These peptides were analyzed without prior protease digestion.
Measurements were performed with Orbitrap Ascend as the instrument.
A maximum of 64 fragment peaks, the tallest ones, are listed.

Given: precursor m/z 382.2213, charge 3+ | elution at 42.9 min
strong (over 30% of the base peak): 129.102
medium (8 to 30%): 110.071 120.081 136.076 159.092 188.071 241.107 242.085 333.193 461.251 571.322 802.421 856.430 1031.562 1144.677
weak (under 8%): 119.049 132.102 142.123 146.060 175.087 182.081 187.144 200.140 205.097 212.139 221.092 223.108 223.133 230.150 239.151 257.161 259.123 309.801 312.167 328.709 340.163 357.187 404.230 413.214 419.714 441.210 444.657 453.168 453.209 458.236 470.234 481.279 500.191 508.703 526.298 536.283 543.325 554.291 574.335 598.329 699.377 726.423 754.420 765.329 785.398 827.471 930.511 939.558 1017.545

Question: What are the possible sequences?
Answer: ITKGGNIGAKW
How sure: high, 99%
Other contenders: none

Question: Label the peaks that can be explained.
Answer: 159.09: immonium W; 187.14: a2; 205.10: y1; 257.16: int. GAK; 333.19: y2; 357.19: int. KGGN; 404.23: y3; 461.25: y4; 543.33: a6; 554.29: b6-17; 571.32: b6; 574.34: y5; 785.40: y8-17; 802.42: y8; 930.51: y9; 1031.56: y10

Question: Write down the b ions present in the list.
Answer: b6.

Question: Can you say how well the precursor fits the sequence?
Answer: Error in ppm: +1.8 (calculated m/z 382.2206).

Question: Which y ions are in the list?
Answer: y1, y2, y3, y4, y5, y8, y9 and y10.